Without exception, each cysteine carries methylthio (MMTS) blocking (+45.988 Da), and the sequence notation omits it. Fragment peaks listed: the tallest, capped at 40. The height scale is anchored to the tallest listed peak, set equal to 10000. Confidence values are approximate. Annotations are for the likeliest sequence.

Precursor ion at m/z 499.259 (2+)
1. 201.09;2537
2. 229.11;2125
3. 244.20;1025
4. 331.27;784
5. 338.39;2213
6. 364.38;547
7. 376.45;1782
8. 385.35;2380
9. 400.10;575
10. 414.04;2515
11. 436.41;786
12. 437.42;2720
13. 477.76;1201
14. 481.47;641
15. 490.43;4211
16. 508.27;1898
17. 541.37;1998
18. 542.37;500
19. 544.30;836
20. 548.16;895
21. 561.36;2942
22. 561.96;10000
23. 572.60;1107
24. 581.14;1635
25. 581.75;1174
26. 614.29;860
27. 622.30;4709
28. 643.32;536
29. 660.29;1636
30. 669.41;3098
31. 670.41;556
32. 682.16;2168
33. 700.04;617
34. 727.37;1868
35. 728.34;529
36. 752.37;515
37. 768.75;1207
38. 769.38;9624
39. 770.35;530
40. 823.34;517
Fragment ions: y2 +YR 338.39, y3 +V 437.42, y4 +A 508.27, y5 +N 622.30, y6 +F 769.38, y6^2 385.35, b2 +DL 229.11, b5 +FNA 561.36, b6 +V 660.29, b7 +Y 823.34, y6-17 752.37, b5-17 544.30, b6-17 643.32, a2 201.09, precursor-18^2 490.43, y6+i 770.35
Call: DLFNAVYR (0.99)
Mods: none
Monoisotopic mass: 996.5029 Da
Share of listed intensity explained: 51%
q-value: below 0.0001
From protein: 39S ribosomal protein L41, mitochondrial (BEMITA_LOCUS5627, A0A9P0F263)
Residues: 116-123
Residues whose order the peaks leave open: D1-L2

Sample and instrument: The sample under study is from Bemisia tabaci. The sample: material: whole adult insects; medium: cotton seedlings. The proteins were cleaved with trypsin. Note that the instrument was LTQ Orbitrap Velos. MS2 resolution: low (0.5 m/z tolerance).